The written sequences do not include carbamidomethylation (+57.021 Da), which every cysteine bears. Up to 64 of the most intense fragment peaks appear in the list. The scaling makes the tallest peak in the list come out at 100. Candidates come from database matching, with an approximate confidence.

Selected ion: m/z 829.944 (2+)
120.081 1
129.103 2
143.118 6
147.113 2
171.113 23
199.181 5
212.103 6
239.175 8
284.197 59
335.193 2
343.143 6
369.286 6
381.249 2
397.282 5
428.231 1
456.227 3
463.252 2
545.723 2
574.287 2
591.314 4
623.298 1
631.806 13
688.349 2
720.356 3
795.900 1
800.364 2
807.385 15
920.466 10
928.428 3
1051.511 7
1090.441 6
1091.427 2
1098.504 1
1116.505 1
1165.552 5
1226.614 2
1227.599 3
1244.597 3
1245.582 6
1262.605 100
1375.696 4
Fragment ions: 147.113 y1 +K, 335.193 y3 +ST, 463.252 y4 +Q, 591.314 y5 +Q, 720.356 y6 +E, 807.385 y7 +S, 920.466 y8 +L, 1051.511 y9 +M, 1165.552 y10 +N, 1262.605 y11 +P, 631.806 y11 2+, 1375.696 y12 +I, 688.349 y12 2+, 171.113 b2 +AV, 284.197 b3 +L, 397.282 b4 +I, 129.103 y1-H2O, 574.287 y5-NH3, 1244.597 y11-H2O, 1245.582 y11-NH3, 623.298 y11-NH3 2+, 143.118 a2, 369.286 a4, 212.103 int PN, 343.143 int PNM, 456.227 int IPNM
Peptide: AVLIPNMLSEQQSTK
Estimated probability: 99%
Other candidates: none in contention
Formula: C71H123N19O24S
Share of listed intensity explained: 88%
Organism: Homo sapiens
Precursor neutral mass: 1657.873 Da

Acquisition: Taxon: Homo sapiens. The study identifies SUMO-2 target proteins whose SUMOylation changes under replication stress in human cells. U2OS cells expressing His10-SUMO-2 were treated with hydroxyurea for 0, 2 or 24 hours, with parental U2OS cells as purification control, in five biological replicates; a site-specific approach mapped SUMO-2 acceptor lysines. Conditions of this sample: strain: U2OS; treatment: untreated; time: 0 h; extract: His10-SUMO-2 conjugate purification (denaturing). Proteins were subjected to digestion with trypsin. Fragment ions were generated by HCD.